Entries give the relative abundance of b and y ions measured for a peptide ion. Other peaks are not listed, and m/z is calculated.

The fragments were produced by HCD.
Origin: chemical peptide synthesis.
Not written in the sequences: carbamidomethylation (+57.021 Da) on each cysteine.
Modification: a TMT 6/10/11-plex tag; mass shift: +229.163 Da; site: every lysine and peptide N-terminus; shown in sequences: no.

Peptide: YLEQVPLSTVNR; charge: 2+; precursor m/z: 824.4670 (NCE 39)
175.119[520] [y1] / 289.162[100] [y2] / 388.230[90] [y3] / 393.234[1000] [b1] / 489.278[70] [y4] / 506.318[390] [b2] / 576.310[90] [y5] / 635.360[510] [b3]
689.394[30] [y6] / 763.419[830] [b4] / 786.447[620] [y7] / 862.487[590] [b5] / 885.515[140] [y8] / 959.540[20] [b6] / 1013.574[200] [y9] / 1072.624[30] [b7]
1142.616[200] [y10] / 1159.656[20] [b8] / 1255.700[230] [y11] / 1260.704[10] [b9]

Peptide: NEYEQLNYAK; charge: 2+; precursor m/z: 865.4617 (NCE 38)
344.213[760] [b1] / 376.276[970] [y1] / 447.313[650] [y2] / 473.256[1000] [b2] / 610.376[330] [y3] / 636.319[360] [b3] / 724.419[370] [y4] / 765.362[510] [b4]
837.503[200] [y5] / 893.420[500] [b5] / 965.562[120] [y6] / 1006.504[200] [b6] / 1094.604[80] [y7] / 1120.547[230] [b7] / 1257.668[80] [y8] / 1283.611[100] [b8]
1354.648[40] [b9] / 1386.710[20] [y9]

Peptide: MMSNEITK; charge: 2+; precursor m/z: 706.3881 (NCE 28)
361.211[1000] [b1] / 376.276[810] [y1] / 477.323[780] [y2] / 492.251[530] [b2] / 579.283[240] [b3] / 590.407[510] [y3] / 693.326[200] [b4] / 719.450[150] [y4]
822.369[690] [b5] / 833.493[250] [y5] / 920.525[520] [y6] / 935.453[380] [b6] / 1036.500[200] [b7] / 1051.566[490] [y7]

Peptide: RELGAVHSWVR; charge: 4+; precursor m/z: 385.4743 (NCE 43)
175.119[1000] [y1] / 193.639[110] [b1 2+] / 258.161[410] [b2 2+] / 274.187[400] [y2] / 314.703[90] [b3 2+] / 342.682[40] [y5 2+] / 343.213[760] [b4 2+] / 378.732[630] [b5 2+]
428.266[180] [b6 2+] / 460.267[280] [y3] / 496.796[20] [b7 2+] / 515.314[40] [b2] / 547.299[500] [y4] / 628.398[20] [b3] / 684.358[60] [y5] / 685.419[320] [b4]
756.457[330] [b5] / 855.525[20] [b6]